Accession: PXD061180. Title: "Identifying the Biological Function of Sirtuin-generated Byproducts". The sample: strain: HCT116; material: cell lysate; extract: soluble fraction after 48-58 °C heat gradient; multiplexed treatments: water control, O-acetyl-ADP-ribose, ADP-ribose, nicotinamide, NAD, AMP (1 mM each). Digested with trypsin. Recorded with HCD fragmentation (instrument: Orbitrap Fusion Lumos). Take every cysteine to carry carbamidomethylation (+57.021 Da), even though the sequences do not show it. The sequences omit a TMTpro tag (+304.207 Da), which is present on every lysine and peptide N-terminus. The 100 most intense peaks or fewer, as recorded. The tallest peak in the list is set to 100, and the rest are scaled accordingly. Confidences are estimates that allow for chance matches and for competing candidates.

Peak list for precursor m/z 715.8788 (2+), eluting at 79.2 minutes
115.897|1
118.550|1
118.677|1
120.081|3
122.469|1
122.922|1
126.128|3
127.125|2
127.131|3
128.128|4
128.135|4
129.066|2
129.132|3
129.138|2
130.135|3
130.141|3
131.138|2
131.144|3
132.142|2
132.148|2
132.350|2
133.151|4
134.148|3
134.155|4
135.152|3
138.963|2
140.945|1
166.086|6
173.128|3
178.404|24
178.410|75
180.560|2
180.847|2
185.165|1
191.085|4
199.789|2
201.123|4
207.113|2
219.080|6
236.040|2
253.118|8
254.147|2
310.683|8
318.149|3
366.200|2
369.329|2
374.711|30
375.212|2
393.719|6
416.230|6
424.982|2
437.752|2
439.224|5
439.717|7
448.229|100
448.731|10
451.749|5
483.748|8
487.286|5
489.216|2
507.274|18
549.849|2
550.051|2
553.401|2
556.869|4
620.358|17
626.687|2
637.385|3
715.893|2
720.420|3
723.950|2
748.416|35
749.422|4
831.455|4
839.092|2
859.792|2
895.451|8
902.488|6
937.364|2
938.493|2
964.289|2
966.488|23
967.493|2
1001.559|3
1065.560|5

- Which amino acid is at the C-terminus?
  Phenylalanine, written F.

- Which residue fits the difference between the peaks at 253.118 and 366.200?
  The two peaks differ by 113.082; this matches leucine or isoleucine (L/I), residue mass 113.084.

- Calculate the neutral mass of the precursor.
  1429.743 Da, obtained as 2 × (m/z − 1.00728).

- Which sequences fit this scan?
  - SDLQM[+15.9949]AVLSF | 99%

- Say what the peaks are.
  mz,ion
748.416,b_4
966.488,b_6
507.274,b_2
620.358,b_3
253.118,y_2
895.451,b_5
166.086,y_1
902.488,b_6-CH4SO
1065.560,b_7
831.455,b_5-CH4SO
128.128,reporter
749.422,b_4 M+1
128.135,reporter
134.155,reporter
133.151,reporter
130.135,reporter
134.148,reporter
126.128,reporter
720.420,a_4
135.152,reporter
129.132,reporter
1001.559,b_7-CH4SO
318.149,internal M[+15.9949]AV
130.141,reporter
131.144,reporter
127.131,reporter
120.081,F immonium
366.200,y_3
967.493,b_6 M+1
938.493,a_6
129.138,reporter
132.142,reporter
131.138,reporter
132.148,reporter
127.125,reporter

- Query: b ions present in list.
  b2, b3, b4, b5, b6 and b7.

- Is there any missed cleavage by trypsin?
  It has none.

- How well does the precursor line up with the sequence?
  m/z calculated: 715.8797. Resulting error: -1.2 ppm.

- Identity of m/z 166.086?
  The peak at m/z 166.086 is the ion y_1, which here means the last residue (F), charge 1+.